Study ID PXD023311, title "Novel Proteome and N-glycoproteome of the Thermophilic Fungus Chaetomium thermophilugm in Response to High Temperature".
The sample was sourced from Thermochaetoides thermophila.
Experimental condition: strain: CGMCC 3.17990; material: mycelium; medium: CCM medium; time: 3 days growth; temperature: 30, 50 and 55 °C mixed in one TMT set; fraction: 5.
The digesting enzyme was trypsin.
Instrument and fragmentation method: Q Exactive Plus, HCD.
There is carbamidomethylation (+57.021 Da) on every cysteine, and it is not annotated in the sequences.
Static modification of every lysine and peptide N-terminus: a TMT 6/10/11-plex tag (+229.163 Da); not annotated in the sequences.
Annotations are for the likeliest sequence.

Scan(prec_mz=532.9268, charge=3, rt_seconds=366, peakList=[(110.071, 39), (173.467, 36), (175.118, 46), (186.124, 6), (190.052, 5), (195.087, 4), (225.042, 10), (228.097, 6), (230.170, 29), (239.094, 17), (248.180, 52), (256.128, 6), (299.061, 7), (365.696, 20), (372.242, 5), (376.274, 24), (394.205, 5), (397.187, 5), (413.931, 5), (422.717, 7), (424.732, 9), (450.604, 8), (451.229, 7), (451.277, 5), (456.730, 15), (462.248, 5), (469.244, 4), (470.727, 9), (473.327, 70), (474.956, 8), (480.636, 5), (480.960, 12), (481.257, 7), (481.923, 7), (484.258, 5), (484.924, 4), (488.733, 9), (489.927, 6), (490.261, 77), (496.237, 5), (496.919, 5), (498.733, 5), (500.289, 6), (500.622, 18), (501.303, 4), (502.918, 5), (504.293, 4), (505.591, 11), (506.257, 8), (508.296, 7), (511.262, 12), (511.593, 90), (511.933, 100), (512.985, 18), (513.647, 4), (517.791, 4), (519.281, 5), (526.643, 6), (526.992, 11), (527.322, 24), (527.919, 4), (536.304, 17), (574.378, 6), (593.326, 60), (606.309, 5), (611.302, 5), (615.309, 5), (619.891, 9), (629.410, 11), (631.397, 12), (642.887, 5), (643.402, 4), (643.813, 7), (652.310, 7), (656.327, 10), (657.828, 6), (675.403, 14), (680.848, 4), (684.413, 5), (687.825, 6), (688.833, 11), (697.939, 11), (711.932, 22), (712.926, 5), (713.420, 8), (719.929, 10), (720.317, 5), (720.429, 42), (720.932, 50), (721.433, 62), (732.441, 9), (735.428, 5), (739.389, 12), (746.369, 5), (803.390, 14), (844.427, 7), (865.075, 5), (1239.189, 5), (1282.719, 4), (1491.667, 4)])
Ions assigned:
mz,ion
110.071,imm H
230.170,cleaved tag
365.696,y(4)++
372.242,b(2)
376.274,y(1)
394.205,y(5)++
422.717,y(6)++
496.237,y(7)++
511.593,parent-CH4SO+++
511.933,parent-CH4SO+++ isotope
519.281,b(3)
536.304,y(2)
593.326,y(3)
606.309,b(4)
746.369,b(6)-CH4SO
803.390,b(7)-CH4SO
844.427,y(6)
Possible sequences:
* AAM[+15.9949]SM[+15.9949]GGHGCK (probable, 90%)
Elemental formula: C58[13C]8H111N17[15N]2O20S3; Calculated mass: 1595.7624 Da; Error: -2.4 ppm; Share of listed intensity explained: 30%; Bond coverage: 9 of 10; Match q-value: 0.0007; Protein match: Copper transport protein (CTHT_0071990, G0SFS9); Residues: 17-27; Taxon: Chaetomium thermophilum; Neutral mass: 1595.759 Da